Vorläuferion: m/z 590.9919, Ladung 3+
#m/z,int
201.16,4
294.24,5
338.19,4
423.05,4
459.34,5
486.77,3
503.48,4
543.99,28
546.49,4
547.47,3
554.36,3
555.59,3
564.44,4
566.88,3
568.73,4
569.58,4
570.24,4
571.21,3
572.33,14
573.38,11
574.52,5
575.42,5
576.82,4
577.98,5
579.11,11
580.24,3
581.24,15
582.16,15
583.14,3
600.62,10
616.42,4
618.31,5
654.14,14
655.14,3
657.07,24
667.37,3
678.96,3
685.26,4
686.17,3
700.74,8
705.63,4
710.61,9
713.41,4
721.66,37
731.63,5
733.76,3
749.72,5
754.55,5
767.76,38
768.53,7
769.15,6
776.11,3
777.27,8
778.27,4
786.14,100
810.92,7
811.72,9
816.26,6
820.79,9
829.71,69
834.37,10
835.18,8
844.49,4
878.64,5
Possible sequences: {"ISEEIINQIDAEKIR": "99%"}
Mods: none
Monoisotopic mass: 1769.9523 Da
Bonds covered: 9 of 14
Neutral mass: 1769.954 Da
Residues the ladder does not order: I9-D10, A11-R15
Labelled peaks: 616.42 (y5), 844.49 (y7), 486.77 (y8^2+), 543.99 (y9^2+), 600.62 (y10^2+), 657.07 (y11^2+), 721.66 (y12^2+), 786.14 (y13^2+), 829.71 (y14^2+), 201.16 (b2), 459.34 (b4), 572.33 (b5), 685.26 (b6), 667.37 (b6-H2O)

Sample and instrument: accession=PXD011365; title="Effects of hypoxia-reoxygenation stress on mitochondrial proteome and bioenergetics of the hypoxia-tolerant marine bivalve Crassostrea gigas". Sample: Magallana gigas. Sample conditions: material: gill mitochondria. Enzyme used for proteolysis: trypsin. For these spectra the fragmentation method was CID. Fragment masses are of low resolution, good to about 0.5 m/z.